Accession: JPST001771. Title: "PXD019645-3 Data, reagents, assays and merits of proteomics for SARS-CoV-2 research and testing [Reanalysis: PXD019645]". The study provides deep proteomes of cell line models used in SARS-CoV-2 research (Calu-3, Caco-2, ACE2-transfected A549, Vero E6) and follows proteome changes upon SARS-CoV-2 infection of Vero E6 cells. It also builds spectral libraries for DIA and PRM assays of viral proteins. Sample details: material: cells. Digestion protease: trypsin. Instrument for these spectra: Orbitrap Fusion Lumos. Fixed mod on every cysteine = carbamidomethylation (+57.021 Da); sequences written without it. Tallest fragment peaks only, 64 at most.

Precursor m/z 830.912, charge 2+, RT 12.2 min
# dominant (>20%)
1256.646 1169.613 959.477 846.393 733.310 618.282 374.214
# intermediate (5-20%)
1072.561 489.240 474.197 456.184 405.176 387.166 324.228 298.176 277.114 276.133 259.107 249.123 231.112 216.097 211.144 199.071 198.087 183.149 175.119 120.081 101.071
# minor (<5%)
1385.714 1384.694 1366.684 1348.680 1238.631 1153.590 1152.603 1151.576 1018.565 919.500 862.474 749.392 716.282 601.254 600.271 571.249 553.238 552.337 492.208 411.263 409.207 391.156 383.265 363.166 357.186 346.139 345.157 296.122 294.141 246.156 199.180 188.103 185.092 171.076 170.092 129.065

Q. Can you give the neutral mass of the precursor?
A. It comes to 1659.809 Da, via (m/z − 1.00728) × 2.

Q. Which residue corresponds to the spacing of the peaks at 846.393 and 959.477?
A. The residue mass of leucine or isoleucine (L/I) is 113.084, which matches the gap of 113.084.

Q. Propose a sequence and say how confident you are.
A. {"EFQSPLILDEDQAR": "99%"}

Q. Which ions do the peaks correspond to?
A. Q immonium (101.071) | F immonium (120.081) | y1 (175.119) | int(PL-CO) (183.149) | int(SP) (185.092) | int(QS-CO) (188.103) | int(QS-H2O) (198.087) | int(PL) (211.144) | int(QS) (216.097) | y2 (246.156) | a2 (249.123) | b2-H2O (259.107) | int(FQ) (276.133) | int(SPL) (298.176) | int(PLI) (324.228) | int(FQS-H2O) (345.157) | y3-NH3 (357.186) | int(FQS) (363.166) | y3 (374.214) | b3-H2O (387.166) | b3 (405.176) | int(SPLI) (411.263) | b4-H2O (474.197) | y4 (489.240) | b4 (492.208) | int(PLILD) (552.337) | b5-H2O (571.249) | y5-H2O (600.271) | y5-NH3 (601.254) | y5 (618.282) | y6-NH3 (716.282) | y6 (733.310) | y7 (846.393) | y8 (959.477) | y9 (1072.561) | y10 (1169.613) | y11-H2O (1238.631) | y11 (1256.646) | y12-H2O (1366.684) | y12 (1384.694)